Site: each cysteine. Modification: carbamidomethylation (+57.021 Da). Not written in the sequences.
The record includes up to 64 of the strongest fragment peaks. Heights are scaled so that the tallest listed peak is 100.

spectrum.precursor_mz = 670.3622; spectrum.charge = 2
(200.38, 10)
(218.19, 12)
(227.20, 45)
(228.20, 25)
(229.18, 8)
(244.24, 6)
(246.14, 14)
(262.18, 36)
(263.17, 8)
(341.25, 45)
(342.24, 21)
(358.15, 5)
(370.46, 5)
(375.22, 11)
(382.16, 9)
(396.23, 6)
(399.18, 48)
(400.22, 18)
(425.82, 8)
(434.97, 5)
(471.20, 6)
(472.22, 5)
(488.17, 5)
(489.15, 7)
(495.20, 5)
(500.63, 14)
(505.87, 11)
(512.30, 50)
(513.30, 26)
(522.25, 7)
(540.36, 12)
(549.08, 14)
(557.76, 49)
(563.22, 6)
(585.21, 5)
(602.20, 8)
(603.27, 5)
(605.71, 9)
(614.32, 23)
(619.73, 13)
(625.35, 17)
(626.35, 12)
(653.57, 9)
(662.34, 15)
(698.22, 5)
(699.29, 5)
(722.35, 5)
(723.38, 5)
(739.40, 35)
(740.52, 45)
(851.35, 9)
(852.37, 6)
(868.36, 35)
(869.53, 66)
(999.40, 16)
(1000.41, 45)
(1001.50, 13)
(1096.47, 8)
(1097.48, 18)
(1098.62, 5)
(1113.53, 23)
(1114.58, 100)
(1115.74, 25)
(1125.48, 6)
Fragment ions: 262.18 (y2 +SR) | 399.18 (y3 +H) | 512.30 (y4 +L) | 625.35 (y5 +I) | 739.40 (y6 +N) | 868.36 (y7 +E) | 434.97 (y7(2+)) | 999.40 (y8 +M) | 1113.53 (y9 +N) | 557.76 (y9(2+)) | 227.20 (b2 +LL) | 341.25 (b3 +N) | 472.22 (b4 +M) | 244.24 (y2-H2O) | 382.16 (y3-NH3) | 495.20 (y4-NH3) | 722.35 (y6-NH3) | 851.35 (y7-NH3) | 425.82 (y7-H2O(2+)) | 1096.47 (y9-NH3) | 698.22 (b6-NH3) | 662.34 (p-NH3(2+)) | 400.22 (y3 M+1) | 852.37 (y7-NH3 M+1)
Best match: LLNMENILHSR
Certainty: almost certain
Monoisotopic mass: 1338.7078 Da | Error: +1.5 ppm | Explained intensity: 44% | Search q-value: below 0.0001 | Species: Bacillus subtilis | Precursor neutral mass: 1338.710 Da | Residues whose order the peaks leave open: S10-R11

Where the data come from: Taxonomy: Bacillus subtilis subsp. subtilis NCIB 3610 = ATCC 6051 = DSM 10. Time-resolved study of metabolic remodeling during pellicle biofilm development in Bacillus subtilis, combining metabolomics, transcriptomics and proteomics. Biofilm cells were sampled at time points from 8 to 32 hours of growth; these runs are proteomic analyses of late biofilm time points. Experimental condition: strain: NCIB 3610; material: pellicle biofilm cells; time: 28 h. Protease for the digest: trypsin. MS2 fragmentation method: HCD. Low-resolution MS/MS; allow 0.5 m/z on fragment masses.